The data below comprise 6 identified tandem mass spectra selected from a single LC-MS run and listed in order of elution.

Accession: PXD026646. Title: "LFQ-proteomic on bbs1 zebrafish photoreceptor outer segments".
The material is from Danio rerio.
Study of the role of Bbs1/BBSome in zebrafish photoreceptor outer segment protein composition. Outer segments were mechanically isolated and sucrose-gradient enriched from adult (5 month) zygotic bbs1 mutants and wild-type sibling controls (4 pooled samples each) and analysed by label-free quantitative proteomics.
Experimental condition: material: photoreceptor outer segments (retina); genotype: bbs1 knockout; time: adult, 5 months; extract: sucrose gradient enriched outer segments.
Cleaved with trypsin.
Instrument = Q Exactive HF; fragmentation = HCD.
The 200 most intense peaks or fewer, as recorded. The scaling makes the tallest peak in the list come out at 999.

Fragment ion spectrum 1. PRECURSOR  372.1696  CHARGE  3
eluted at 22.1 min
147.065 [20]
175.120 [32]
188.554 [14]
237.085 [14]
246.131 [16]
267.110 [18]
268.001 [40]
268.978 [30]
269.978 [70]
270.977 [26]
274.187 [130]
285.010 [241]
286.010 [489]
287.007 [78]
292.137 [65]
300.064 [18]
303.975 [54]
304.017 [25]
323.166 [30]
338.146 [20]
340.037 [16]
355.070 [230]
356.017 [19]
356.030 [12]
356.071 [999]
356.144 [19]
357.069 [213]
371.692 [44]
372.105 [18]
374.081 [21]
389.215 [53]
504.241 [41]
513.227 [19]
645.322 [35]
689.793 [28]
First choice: AEHC[+57.0215]LDDVR (90%)
Cleavages seen: 5 of 8
Fragment annotation:
| m/z | ion |
|---|---|
| 175.120 | y1 |
| 274.187 | y2 |
| 389.215 | y3 |
| 504.241 | y4 |
| 338.146 | b3 |
| 513.227 | y8-H2O^2+ |

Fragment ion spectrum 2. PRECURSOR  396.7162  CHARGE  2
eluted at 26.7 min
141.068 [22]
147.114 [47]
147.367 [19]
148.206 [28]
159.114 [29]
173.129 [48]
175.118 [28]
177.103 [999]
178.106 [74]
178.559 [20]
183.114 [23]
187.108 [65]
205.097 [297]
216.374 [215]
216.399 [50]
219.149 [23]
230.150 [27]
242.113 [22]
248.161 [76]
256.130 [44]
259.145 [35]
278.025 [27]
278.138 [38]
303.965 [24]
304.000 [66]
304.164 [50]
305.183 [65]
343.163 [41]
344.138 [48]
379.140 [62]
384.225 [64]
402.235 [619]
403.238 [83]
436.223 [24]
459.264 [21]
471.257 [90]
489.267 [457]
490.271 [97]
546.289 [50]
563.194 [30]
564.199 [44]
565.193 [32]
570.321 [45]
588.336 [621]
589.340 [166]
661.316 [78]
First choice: GFVSPGTK (99%)
Cleavages seen: 6 of 7
Fragment annotation:
| m/z | ion |
|---|---|
| 147.114 | y1 |
| 248.161 | y2 |
| 305.183 | y3 |
| 402.235 | y4 |
| 489.267 | y5 |
| 588.336 | y6 |
| 205.097 | b2 |
| 304.164 | b3 |
| 230.150 | y2-H2O |
| 384.225 | y4-H2O |
| 471.257 | y5-H2O |
| 570.321 | y6-H2O |
| 177.103 | a2 |
| 159.114 | int(VS-CO) |
| 187.108 | int(VS) |
| 242.113 | int(SPG) |
| 256.130 | int(PGT) |
| 343.163 | int(SPGT) |
| 178.106 | a2 isotope |
| 403.238 | y4 isotope |
| 490.271 | y5 isotope |
| 589.340 | y6 isotope |

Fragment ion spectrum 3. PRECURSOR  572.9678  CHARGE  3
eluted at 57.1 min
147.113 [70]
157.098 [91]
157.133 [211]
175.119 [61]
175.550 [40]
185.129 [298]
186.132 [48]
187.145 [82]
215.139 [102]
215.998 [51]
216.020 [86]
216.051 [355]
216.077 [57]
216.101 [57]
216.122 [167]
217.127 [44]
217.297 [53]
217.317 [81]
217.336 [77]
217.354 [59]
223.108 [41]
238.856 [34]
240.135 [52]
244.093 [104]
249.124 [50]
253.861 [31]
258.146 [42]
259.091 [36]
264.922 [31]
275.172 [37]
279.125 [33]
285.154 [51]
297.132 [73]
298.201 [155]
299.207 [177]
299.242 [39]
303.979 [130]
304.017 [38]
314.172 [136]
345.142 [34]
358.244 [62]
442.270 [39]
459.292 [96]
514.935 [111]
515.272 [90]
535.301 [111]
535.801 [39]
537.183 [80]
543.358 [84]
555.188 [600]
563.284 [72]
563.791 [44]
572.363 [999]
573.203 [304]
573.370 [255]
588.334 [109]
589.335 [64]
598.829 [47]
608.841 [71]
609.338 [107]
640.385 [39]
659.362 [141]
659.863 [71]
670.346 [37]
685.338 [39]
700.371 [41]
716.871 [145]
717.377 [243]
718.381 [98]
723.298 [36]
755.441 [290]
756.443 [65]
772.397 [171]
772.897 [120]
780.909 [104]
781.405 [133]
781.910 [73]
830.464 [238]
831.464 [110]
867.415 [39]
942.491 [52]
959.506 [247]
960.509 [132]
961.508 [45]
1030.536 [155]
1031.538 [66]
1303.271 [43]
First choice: GVQDTFGEKPDGVLVR (99%)
Cleavages seen: 9 of 15
Fragment annotation:
| m/z | ion |
|---|---|
| 175.119 | y1 |
| 543.358 | y5 |
| 755.441 | y7 |
| 442.270 | y8^2+ |
| 535.301 | y10^2+ |
| 608.841 | y11^2+ |
| 659.362 | y12^2+ |
| 716.871 | y13^2+ |
| 780.909 | y14^2+ |
| 157.098 | b2 |
| 285.154 | b3 |
| 640.385 | y6-H2O |
| 772.397 | y14-NH3^2+ |
| 535.801 | y10^2+ isotope |
| 659.863 | y12^2+ isotope |
| 756.443 | y7 isotope |
| 772.897 | y14-NH3^2+ isotope |
| 781.405 | y14^2+ isotope |
| 781.910 | y14^2+ 2nd isotope |
Probable second peptide in the scan: LAELEEALQK, charge 2, m/z 572.32; its peaks: y1 147.113, b2 185.129, y2 275.172, b3 314.172, y4 459.292, y5 588.334, b6 685.338, y6 717.377, y7 830.464, y8 959.506, y9 1030.536

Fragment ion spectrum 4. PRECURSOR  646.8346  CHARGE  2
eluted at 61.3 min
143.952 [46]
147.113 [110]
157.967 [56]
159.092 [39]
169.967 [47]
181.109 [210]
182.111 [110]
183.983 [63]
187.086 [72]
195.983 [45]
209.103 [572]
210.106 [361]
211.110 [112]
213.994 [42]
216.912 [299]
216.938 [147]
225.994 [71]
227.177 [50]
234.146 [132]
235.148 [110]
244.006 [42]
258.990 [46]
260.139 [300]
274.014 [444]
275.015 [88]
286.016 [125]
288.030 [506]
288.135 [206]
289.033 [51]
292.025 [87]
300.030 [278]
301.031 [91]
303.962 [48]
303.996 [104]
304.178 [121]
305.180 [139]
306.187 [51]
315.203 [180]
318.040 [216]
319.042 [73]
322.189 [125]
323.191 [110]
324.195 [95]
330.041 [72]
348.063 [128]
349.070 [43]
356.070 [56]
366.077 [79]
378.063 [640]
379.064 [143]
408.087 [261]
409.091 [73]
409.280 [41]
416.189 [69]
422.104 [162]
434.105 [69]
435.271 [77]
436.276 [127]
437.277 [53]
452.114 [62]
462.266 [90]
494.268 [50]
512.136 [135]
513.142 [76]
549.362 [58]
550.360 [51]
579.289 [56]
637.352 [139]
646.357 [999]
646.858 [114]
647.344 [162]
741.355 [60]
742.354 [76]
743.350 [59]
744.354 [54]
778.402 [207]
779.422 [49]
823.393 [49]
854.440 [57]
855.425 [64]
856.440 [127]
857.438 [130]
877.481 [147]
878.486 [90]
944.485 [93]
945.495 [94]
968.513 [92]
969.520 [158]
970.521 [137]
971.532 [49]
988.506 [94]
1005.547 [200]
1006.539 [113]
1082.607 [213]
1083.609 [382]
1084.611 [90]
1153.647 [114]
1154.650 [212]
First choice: TWQVTNTFPAK (99%)
Cleavages seen: 6 of 10
Fragment annotation:
| m/z | ion |
|---|---|
| 147.113 | y1 |
| 315.203 | y3 |
| 462.266 | y4 |
| 778.402 | y7 |
| 877.481 | y8 |
| 1005.547 | y9 |
| 288.135 | b2 |
| 416.189 | b3 |
| 988.506 | y9-NH3 |
| 494.268 | y9-H2O^2+ |
| 260.139 | a2 |
| 159.092 | Imm-W |
| 878.486 | y8 isotope |

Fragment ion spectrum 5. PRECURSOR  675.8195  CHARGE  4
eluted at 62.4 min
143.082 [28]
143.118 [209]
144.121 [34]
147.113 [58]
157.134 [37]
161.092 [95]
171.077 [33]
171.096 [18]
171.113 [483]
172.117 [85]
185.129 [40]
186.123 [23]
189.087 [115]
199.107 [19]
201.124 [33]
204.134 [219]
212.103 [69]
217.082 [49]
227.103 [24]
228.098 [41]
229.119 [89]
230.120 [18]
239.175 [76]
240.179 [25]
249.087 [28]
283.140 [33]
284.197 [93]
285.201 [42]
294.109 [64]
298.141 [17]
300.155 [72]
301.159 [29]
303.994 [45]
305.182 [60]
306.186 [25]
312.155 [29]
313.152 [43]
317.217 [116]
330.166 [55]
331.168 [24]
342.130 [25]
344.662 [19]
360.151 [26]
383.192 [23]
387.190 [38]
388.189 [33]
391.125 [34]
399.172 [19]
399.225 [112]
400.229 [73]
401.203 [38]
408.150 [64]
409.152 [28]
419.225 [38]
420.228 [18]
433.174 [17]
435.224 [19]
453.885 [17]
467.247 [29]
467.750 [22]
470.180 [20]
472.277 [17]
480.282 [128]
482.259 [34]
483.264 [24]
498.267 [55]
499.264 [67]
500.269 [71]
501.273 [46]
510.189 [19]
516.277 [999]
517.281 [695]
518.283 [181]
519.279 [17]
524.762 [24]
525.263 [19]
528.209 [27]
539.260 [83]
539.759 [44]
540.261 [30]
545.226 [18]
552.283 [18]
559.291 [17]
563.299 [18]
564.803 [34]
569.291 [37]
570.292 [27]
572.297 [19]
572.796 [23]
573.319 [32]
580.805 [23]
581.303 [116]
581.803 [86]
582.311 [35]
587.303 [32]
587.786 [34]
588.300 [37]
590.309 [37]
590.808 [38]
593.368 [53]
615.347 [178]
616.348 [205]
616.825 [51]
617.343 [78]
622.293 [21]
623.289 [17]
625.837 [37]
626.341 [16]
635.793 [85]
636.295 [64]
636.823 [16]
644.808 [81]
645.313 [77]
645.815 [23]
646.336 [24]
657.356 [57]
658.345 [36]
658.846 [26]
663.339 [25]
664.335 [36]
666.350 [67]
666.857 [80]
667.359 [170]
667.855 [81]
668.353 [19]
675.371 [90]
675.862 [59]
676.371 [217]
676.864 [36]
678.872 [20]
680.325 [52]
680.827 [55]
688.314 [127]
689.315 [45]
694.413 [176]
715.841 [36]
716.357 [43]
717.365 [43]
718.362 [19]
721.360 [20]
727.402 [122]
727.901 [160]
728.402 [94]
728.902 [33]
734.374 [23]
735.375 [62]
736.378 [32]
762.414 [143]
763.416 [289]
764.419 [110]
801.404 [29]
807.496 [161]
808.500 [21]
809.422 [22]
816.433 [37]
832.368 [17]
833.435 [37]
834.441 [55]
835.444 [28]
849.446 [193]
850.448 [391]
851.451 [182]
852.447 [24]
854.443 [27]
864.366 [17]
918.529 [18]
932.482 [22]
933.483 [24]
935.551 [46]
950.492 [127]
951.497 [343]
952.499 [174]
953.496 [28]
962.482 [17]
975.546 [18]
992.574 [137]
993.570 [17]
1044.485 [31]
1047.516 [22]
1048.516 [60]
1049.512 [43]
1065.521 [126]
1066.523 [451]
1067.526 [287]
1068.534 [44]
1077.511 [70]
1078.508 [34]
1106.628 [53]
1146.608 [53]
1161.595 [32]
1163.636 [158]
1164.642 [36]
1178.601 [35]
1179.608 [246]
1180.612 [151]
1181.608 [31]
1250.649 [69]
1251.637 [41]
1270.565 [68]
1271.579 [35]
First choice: HLQHADFLDPNAAPEDQLPAEEDK (90%)
Cleavages seen: 11 of 23
Fragment annotation:
| m/z | ion |
|---|---|
| 147.113 | y1 |
| 688.314 | y6 |
| 344.662 | y6^2+ |
| 801.404 | y7 |
| 401.203 | y7^2+ |
| 1044.485 | y9 |
| 635.793 | y11^2+ |
| 587.303 | b5 |
| 962.482 | b8 |
| 1077.511 | b9 |
| 539.260 | b9^2+ |
| 587.786 | b10^2+ |
| 644.808 | b11^2+ |
| 680.325 | b12^2+ |
| 453.885 | b12^3+ |
| 715.841 | b13^2+ |
| 569.291 | b5-H2O |
| 832.368 | b7-NH3 |
| 1049.512 | a9 |
| 539.759 | b9^2+ isotope |
| 540.261 | b9^2+ 2nd isotope |
| 570.292 | b5-H2O isotope |
| 636.295 | y11^2+ isotope |
| 645.313 | b11^2+ isotope |
| 645.815 | b11^2+ 2nd isotope |
| 680.827 | b12^2+ isotope |
| 689.315 | y6 isotope |
| 1078.508 | b9 isotope |
Probable second peptide in the scan: TSGNGQLTLYLGK, charge 2, m/z 676.36; its peaks: b2 189.087, y2 204.134, y3 317.217, b4 360.151, y4 480.282, y5 593.368, y6 694.413, y7 807.496, y8 935.551, y9 992.574, y10 1106.628, y11 1163.636

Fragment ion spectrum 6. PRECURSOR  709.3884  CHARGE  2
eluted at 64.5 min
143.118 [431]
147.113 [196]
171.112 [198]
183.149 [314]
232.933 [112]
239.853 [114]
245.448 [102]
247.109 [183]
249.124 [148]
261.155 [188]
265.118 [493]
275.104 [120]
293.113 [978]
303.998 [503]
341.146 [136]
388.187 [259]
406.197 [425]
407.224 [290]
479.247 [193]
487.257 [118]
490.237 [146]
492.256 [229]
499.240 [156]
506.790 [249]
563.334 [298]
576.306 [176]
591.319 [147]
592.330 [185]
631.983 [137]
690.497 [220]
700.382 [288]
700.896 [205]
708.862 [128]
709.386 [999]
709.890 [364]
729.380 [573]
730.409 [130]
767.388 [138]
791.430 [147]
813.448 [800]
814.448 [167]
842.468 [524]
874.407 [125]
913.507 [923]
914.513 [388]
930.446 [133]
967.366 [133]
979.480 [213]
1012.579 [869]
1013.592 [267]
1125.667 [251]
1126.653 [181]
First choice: EYIVALHLTSSGK (99%)
Cleavages seen: 8 of 12
Fragment annotation:
| m/z | ion |
|---|---|
| 147.113 | y1 |
| 479.247 | y5 |
| 592.330 | y6 |
| 729.380 | y7 |
| 842.468 | y8 |
| 913.507 | y9 |
| 1012.579 | y10 |
| 506.790 | y10^2+ |
| 1125.667 | y11 |
| 563.334 | y11^2+ |
| 293.113 | b2 |
| 406.197 | b3 |
| 576.306 | b5 |
| 275.104 | b2-H2O |
| 388.187 | b3-H2O |
| 487.257 | b4-H2O |
| 265.118 | a2 |
| 700.382 | p-H2O^2+ |
| 709.386 | p^2+ |
| 143.118 | int(VA-CO) |
| 171.112 | int(VA) |
| 709.890 | p^2+ isotope |
| 914.513 | y9 isotope |